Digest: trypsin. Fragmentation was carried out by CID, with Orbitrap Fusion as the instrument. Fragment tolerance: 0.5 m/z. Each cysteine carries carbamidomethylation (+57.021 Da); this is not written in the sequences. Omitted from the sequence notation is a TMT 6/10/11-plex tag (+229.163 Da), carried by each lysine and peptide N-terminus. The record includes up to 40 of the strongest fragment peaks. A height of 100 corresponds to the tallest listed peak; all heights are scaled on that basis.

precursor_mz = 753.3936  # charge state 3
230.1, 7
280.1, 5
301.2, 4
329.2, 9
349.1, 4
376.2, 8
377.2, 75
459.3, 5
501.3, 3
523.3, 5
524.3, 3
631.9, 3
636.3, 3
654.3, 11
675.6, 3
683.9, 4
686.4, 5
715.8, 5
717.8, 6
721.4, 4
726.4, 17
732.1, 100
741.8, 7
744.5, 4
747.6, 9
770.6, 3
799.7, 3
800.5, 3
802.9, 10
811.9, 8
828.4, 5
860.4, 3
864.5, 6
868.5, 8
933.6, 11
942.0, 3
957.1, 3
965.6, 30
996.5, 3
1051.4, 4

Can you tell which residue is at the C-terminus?
Lysine (K)

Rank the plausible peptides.
- VPLDSSPATCHNNIM(+15.99)K [99%]

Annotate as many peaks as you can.
301.2 is a1 | 329.2 is b1 | 376.2 is y1 | 501.3 is y6++ | 523.3 is y2 | 631.9 is y8++ | 654.3 is b4 | 715.8 is y10++ | 747.6 is prec-H2O+++ | 800.5 is a6 | 802.9 is y12++ or b13-H2O++ | 811.9 is b13++ | 828.4 is b6 | 860.4 is y13++ | 864.5 is y5 | 868.5 is b14++ | 942.0 is b15++ | 965.6 is y15++ | 996.5 is b8

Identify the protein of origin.
von Willebrand factor (VWF, P04275), residues 1037 to 1052.

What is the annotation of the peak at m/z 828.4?
The peak at m/z 828.4 belongs to b6, i.e. the first 6 residues (VPLDSS), charge 1+.

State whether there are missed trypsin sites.
Zero missed sites.

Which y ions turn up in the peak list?
y1, y2, y5, y6, y8, y10, y13 and y15.